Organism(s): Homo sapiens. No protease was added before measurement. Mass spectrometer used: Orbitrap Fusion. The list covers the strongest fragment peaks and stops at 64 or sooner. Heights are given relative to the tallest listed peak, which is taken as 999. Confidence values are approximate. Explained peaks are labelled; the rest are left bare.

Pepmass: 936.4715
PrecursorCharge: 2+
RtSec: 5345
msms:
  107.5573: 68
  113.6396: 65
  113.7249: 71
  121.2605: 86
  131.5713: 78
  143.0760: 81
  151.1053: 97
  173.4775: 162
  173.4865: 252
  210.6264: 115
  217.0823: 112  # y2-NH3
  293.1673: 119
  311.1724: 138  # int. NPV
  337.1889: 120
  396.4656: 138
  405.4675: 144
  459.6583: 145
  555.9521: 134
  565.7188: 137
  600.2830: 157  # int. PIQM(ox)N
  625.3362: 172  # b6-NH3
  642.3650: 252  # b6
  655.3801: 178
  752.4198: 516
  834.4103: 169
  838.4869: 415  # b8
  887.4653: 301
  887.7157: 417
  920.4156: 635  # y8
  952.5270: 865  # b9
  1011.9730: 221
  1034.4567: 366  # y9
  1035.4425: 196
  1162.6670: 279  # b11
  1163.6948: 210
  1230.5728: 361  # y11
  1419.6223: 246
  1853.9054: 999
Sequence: FLGPLNPVNPIQM(ox)NSQS
Reliability: 90%
Modifications: oxidation on M13; Molecular formula: C82H130N22O26S; Precursor mass error: +2.0 ppm; Explained intensity: 41%; Bond coverage: 4 of 16; Species: Homo sapiens; Order not shown by the fragments: F1-N6, P7-V8, P10-I11, Q12-S17